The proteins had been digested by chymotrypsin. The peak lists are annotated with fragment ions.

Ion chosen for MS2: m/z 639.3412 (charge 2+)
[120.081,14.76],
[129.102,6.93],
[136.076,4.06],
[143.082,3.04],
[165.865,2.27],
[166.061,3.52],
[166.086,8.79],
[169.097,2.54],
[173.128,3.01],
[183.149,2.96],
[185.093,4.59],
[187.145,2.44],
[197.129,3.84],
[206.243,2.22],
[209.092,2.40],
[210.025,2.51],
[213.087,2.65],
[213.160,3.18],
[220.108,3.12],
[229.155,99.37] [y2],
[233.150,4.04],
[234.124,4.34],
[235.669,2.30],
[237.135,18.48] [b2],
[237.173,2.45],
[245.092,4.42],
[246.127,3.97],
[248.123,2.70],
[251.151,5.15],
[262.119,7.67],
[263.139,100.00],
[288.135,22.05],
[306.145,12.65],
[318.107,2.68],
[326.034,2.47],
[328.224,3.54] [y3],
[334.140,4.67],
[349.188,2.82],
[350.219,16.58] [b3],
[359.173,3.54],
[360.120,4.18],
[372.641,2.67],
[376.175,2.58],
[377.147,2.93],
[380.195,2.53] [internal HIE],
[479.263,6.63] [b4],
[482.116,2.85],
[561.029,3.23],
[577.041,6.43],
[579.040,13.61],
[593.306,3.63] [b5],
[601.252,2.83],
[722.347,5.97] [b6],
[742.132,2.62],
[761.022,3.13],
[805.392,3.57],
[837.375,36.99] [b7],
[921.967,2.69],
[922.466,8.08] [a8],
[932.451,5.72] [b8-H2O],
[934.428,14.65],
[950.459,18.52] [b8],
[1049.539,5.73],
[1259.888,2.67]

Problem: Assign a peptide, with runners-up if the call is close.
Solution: VHIENEDIVPL (0.99)

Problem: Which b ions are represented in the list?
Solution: b2, b3, b4, b5, b6, b7 and b8.

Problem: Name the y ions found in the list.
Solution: y2 and y3.